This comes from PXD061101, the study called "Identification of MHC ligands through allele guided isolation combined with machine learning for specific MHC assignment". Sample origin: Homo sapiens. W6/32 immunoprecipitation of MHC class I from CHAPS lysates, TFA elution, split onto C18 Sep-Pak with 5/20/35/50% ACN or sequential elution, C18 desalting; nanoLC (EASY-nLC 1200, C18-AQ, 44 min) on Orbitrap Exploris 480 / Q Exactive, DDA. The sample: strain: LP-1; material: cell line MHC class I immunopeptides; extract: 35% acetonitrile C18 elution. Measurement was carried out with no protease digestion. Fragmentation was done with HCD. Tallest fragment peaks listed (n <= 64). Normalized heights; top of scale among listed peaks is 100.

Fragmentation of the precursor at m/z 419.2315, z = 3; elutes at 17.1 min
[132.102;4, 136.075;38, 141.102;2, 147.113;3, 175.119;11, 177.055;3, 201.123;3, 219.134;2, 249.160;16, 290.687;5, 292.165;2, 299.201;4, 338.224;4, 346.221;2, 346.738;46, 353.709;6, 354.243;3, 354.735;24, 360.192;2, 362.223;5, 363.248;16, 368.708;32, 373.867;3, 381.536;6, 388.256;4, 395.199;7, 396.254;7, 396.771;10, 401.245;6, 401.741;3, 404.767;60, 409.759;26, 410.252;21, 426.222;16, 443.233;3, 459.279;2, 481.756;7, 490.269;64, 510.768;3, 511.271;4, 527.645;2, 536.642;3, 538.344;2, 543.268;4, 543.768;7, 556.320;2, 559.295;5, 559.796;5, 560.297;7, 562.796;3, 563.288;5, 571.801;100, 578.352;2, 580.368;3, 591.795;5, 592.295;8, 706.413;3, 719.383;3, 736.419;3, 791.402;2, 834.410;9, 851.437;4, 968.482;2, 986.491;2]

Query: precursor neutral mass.
Computed: 1254.673 Da. Method: (m/z − 1.00728) × 3.

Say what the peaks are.
136.075 is imm. Y, 175.119 is y1, 249.160 is a2, 292.165 is int YK, 360.192 is y5-NH3++, 368.708 is y5++, 381.536 is y8+++, 426.222 is y6++, 443.233 is y3-NH3, 481.756 is y7-NH3++, 490.269 is y7++, 556.320 is y4-NH3, 562.796 is y8-H2O++, 563.288 is y8-NH3++, 571.801 is y8++, 719.383 is y5-NH3, 834.410 is y6-NH3, 851.437 is y6

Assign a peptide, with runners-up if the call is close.
IYKDYIRER
Match confidence: confident
Alternatives: none in contention